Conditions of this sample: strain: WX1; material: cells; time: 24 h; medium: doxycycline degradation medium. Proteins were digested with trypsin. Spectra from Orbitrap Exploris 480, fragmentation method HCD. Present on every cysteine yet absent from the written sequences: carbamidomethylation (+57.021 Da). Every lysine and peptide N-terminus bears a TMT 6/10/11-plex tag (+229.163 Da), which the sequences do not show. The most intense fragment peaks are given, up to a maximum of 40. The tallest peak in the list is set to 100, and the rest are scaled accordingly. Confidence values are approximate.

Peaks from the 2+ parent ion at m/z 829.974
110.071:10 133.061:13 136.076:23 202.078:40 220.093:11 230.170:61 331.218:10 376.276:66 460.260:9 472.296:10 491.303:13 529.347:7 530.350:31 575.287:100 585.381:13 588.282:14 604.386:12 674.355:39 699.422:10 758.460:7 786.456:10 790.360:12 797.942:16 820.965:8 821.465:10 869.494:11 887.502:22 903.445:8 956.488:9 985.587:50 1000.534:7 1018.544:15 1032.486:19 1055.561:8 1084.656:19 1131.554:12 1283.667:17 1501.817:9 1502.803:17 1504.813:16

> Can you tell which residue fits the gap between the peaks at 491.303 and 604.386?
Gap: 113.083 | Match: leucine or isoleucine (L/I) | Residue mass: 113.084

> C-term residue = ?
Lysine (K).

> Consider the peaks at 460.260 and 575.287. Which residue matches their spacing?
The gap equals 115.027 and corresponds to aspartate (D), which has a residue mass of 115.027.

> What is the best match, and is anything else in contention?
TEDVPANVLDK
Confidence: confident, 99%

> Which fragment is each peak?
cleaved tag 230.17 | b1+ 331.22 | y1+ 376.28 | b2+ 460.26 | y2+ 491.30 | b3+ 575.29 | y3+ 604.39 | b4+ 674.36 | parent-H2O++ 820.97 | parent-NH3++ 821.47 | b7+ 956.49 | y7+ 985.59 | b8+ 1055.56 | y8+ 1084.66 | b10+ 1283.67

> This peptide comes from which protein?
Insulinase family protein (EU348_21315, A0A411DTD9, Chryseobacterium indologenes), residues 184 to 194.

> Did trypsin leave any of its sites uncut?
No.